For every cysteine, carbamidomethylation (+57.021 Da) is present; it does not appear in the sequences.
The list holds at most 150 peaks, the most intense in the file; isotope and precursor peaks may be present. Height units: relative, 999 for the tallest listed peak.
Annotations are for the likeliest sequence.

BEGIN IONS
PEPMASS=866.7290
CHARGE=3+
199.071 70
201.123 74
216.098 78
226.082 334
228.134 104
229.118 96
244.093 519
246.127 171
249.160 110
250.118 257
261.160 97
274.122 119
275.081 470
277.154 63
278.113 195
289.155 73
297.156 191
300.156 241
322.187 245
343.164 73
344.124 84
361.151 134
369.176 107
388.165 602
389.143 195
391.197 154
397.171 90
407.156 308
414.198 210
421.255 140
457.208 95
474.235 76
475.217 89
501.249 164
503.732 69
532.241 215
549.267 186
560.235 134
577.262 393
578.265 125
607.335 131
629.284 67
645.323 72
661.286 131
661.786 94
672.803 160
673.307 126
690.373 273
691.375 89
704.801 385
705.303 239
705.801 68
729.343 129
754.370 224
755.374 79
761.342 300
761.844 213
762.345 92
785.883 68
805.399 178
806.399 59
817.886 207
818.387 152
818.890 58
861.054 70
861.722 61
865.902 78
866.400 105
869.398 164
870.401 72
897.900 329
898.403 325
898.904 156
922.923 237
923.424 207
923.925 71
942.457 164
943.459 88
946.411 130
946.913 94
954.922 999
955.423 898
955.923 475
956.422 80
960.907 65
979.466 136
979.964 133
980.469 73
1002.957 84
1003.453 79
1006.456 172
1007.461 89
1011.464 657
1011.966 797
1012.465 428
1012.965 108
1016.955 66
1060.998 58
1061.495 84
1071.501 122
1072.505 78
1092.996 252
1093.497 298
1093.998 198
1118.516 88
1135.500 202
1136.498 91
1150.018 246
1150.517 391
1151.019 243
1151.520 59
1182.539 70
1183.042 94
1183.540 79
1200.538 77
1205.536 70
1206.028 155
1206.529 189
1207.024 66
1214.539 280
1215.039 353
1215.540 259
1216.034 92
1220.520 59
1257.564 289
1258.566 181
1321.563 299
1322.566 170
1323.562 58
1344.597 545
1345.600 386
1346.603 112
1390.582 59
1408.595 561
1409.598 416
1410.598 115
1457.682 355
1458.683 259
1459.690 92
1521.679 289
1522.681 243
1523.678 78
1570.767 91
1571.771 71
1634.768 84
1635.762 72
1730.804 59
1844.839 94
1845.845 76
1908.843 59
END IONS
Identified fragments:
- y2 +FR, 322.187
- y3 +V, 421.255
- y4 +W, 607.335
- y5 +M(ox), 754.370
- y6 +D, 869.398
- y7 +H, 1006.456
- y7 2+, 503.732
- y8 +E, 1135.500
- y10 +GE, 1321.563
- y10 2+, 661.286
- y11 +S, 1408.595
- y11 2+, 704.801
- y12 +L, 1521.679
- y12 2+, 761.342
- y13 +L, 1634.768
- y13 2+, 817.886
- y14 2+ +C, 897.900
- y15 +N, 1908.843
- y15 2+, 954.922
- y16 2+ +I, 1011.464
- y17 2+ +Y, 1092.996
- y18 2+ +N, 1150.018
- y19 2+ +E, 1214.539
- b3 +AVE, 300.156
- b4 +N, 414.198
- b5 +Y, 577.262
- y5-CH4SO, 690.373
- y5-NH3 2+, 369.176
- y6-CH4SO, 805.399
- y7-CH4SO, 942.457
- y8-CH4SO, 1071.501
- y9-CH4SO, 1200.538
- y10-CH4SO, 1257.564
- y10-CH4SO 2+, 629.284
- y11-CH4SO, 1344.597
- y11-H2O, 1390.582
- y11-CH4SO 2+, 672.803
- y12-CH4SO, 1457.682
- y12-CH4SO 2+, 729.343
- y13-CH4SO, 1570.767
- y13-CH4SO 2+, 785.883
- y14-CH4SO, 1730.804
- y14-CH4SO 2+, 865.902
- y15-CH4SO, 1844.839
- y15-CH4SO 2+, 922.923
- y16-CH4SO 2+, 979.466
- y16-NH3 2+, 1002.957
- y17-CH4SO 2+, 1060.998
- y19-CH4SO 2+, 1182.539
- y19-H2O 2+, 1205.536
- y19-NH3 2+, 1206.028
- b4-NH3, 397.171
- b5-NH3, 560.235
- b8-H2O, 946.411
- a5, 549.267
- p-NH3 3+, 861.054
- int(LS), 201.123
- int(EN-CO), 216.098
- int(EN-H2O), 226.082
- int(IN), 228.134
- int(VE), 229.118
- int(EN), 244.093
- int(CL-CO), 246.127
- int(YI-CO), 249.160
- int(NY-CO), 250.118
- int(CL), 274.122
- int(NC), 275.081
- int(YI), 277.154
- int(NY), 278.113
- int(VEN), 343.164
- int(INC), 388.165
- int(ENY-H2O), 389.143
- int(NYI), 391.197
- int(ENY), 407.156
- int(CLLS), 474.235
- int(INCL), 501.249
- b5 isotope, 578.265
- y10 2+ isotope, 661.786
- y11-CH4SO 2+ isotope, 673.307
- y5-CH4SO isotope, 691.375
- y11 2+ isotope, 705.303
- y11 2+ 2nd isotope, 705.801
- y5 isotope, 755.374
- y12 2+ isotope, 761.844
- y12 2+ 2nd isotope, 762.345
- y6-CH4SO isotope, 806.399
- y13 2+ isotope, 818.387
- y13 2+ 2nd isotope, 818.890
- y14-CH4SO 2+ isotope, 866.400
- y6 isotope, 870.401
- y14 2+ isotope, 898.403
- y14 2+ 2nd isotope, 898.904
- y15-CH4SO 2+ isotope, 923.424
- y15-CH4SO 2+ 2nd isotope, 923.925
- y7-CH4SO isotope, 943.459
- y15 2+ isotope, 955.423
- y15 2+ 2nd isotope, 955.923
- y15 2+ 3rd isotope, 956.422
- y16-CH4SO 2+ isotope, 979.964
- y16-CH4SO 2+ 2nd isotope, 980.469
- y16-NH3 2+ isotope, 1003.453
- y7 isotope, 1007.461
- y16 2+ isotope, 1011.966
- y16 2+ 2nd isotope, 1012.465
- y16 2+ 3rd isotope, 1012.965
- y17-CH4SO 2+ isotope, 1061.495
- y8-CH4SO isotope, 1072.505
- y17 2+ isotope, 1093.497
- y17 2+ 2nd isotope, 1093.998
- y8 isotope, 1136.498
- y18 2+ isotope, 1150.517
- y18 2+ 2nd isotope, 1151.019
- y18 2+ 3rd isotope, 1151.520
- y19-CH4SO 2+ isotope, 1183.042
- y19-CH4SO 2+ 2nd isotope, 1183.540
- y19-NH3 2+ isotope, 1206.529
- y19-NH3 2+ 2nd isotope, 1207.024
- y19 2+ isotope, 1215.039
- y19 2+ 2nd isotope, 1215.540
- y19 2+ 3rd isotope, 1216.034
- y10-CH4SO isotope, 1258.566
- y10 isotope, 1322.566
- y10 2nd isotope, 1323.562
- y11-CH4SO isotope, 1345.600
- y11-CH4SO 2nd isotope, 1346.603
- y11 isotope, 1409.598
- y11 2nd isotope, 1410.598
- y12-CH4SO isotope, 1458.683
- y12-CH4SO 2nd isotope, 1459.690
- y12 isotope, 1522.681
- y12 2nd isotope, 1523.678
- y13-CH4SO isotope, 1571.771
- y13 isotope, 1635.762
- y15-CH4SO isotope, 1845.845
Peptide matches:
1) AVENYINCLLSGEEHDM(ox)WVFR - 99%
Modified residues: oxidation on M17
Formula: C114H168N30O36S2
Calculated mass: 2597.1679 Da
Error: -1.0 ppm
Matched intensity: 94%
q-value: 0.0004
Observed mass: 2597.165 Da
Stretches of unproven order: A1-V2, G12-E13, F20-R21

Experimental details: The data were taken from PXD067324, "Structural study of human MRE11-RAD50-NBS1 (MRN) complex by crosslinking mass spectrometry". The sample under study is from Homo sapiens. MRN (Expi293F) with 80 bp dsDNA, ATP and ATM crosslinked with BS3, SDS-PAGE, in-gel trypsin digestion, C18 StageTips; EASY-nLC 1200 55 cm C18 column, Orbitrap Exploris 480 DDA top10, stepped HCD; xiSEARCH crosslink search. The sample: material: purified recombinant MRN complex with ATM and DNA; strain: Expi293F (expression host); treatment: BS3 crosslinking with 80 bp dsDNA, ATP and ATM; extract: in-gel trypsin digest. The sample was digested using trypsin. Acquisition was done on Orbitrap Exploris 480. Note that fragments of known charge are reported as if singly charged.